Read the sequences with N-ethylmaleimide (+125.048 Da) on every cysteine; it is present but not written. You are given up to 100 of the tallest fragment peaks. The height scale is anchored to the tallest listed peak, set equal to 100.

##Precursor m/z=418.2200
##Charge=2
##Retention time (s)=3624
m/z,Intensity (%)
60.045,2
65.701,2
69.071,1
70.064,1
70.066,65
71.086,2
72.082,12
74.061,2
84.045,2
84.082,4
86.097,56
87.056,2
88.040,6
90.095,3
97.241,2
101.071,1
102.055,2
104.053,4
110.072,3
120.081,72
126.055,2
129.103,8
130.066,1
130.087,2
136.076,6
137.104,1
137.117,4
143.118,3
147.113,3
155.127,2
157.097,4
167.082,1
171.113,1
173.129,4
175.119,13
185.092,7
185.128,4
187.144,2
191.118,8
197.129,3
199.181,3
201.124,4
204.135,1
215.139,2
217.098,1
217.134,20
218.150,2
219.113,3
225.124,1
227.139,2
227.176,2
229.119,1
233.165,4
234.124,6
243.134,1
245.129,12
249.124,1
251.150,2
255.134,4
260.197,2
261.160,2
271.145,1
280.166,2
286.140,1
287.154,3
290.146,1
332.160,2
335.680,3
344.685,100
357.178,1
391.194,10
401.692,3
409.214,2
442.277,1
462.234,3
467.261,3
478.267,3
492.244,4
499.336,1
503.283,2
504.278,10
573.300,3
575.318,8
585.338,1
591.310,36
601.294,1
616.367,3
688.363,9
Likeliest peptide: FPSLTDR, 0.99
Modifications: none | Formula: C37H58N10O12 | Monoisotopic mass: 834.4236 Da | Bonds covered: 6 of 6 | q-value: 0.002 | Source protein: Dynactin subunit 4 (DCTN4-p62, Q7K130) | Residues: 197-203 | Species: Drosophila melanogaster | Measured neutral mass: 834.425 Da | Residues the ladder does not order: none
Annotation:
imm S	60.045
imm P	70.064
imm T	74.061
imm L/I	86.097
imm D	88.040
imm F	120.081
internal PS-CO	157.097
internal PS-H2O	167.082
internal SL-CO	173.129
y1	175.119
internal PS	185.092
internal LT-CO	187.144
internal LT-H2O	197.129
internal SL	201.124
internal LT	215.139
a2	217.134
b2	245.129
y5-H2O²⁺	287.154
y2	290.146
b3	332.160
y6-H2O²⁺	335.680
y6²⁺	344.685
y3	391.194
precursor-H2O²⁺	409.214
y4	504.278
y5-H2O	573.300
y5	591.310
y6	688.363

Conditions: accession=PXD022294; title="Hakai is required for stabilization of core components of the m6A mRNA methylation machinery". Species of origin: Drosophila melanogaster. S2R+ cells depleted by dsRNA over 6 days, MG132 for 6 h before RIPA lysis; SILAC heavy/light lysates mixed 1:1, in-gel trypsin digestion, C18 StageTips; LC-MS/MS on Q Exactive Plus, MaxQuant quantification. Digestion of the proteins employed trypsin. Data were collected with HCD fragmentation on Q Exactive Plus.